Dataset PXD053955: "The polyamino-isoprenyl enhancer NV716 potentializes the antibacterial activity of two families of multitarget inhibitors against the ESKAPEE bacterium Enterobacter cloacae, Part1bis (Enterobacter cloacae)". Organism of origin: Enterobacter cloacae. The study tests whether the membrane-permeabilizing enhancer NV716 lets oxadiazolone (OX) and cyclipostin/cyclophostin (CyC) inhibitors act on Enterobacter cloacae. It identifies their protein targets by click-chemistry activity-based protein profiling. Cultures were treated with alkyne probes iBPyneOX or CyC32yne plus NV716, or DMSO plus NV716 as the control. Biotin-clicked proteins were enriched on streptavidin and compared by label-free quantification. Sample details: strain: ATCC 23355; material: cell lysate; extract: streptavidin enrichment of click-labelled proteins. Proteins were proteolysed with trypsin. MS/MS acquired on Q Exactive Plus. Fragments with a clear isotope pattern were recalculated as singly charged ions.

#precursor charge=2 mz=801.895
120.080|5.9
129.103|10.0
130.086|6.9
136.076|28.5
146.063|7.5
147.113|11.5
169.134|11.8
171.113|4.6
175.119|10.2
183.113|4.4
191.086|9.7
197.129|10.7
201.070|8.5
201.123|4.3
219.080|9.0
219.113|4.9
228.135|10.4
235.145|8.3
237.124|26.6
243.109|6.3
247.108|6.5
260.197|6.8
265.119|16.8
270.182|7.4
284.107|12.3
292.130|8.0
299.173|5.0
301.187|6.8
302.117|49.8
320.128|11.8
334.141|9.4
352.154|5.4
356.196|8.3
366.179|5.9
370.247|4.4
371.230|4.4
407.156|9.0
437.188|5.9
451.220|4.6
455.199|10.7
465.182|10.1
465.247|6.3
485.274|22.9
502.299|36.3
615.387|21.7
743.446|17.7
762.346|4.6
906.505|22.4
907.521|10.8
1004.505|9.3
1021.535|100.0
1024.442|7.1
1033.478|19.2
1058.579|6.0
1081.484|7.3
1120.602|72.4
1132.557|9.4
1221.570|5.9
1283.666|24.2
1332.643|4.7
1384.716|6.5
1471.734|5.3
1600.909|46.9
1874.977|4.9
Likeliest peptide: MSTYVDYQINQLK
How sure: 99%
Alternative assignments: none
Modifications: none; Formula: C71H111N17O23S; Matched intensity: 69%; Bonds covered: 11 of 12; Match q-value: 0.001
Peak identities:
129.103,y1-H2O
130.086,y1-NH3
136.076,Y immonium
147.113,y1
191.086,a2
201.070,b2-H2O
219.080,b2
228.135,IN internal
237.124,TY-CO internal
243.109,NQ internal
247.108,TY-H2O internal
260.197,y2
265.119,TY internal
292.130,a3
302.117,b3-H2O
320.128,b3
356.196,QIN internal
370.247,y3-H2O
371.230,y3-NH3
407.156,DYQ internal
451.220,STYV internal
465.182,b4-H2O
485.274,y4-NH3
502.299,y4
615.387,y5
743.446,y6
906.505,y7
1004.505,y8-NH3
1021.535,y8
1120.602,y9
1283.666,y10
1384.716,y11
1471.734,y12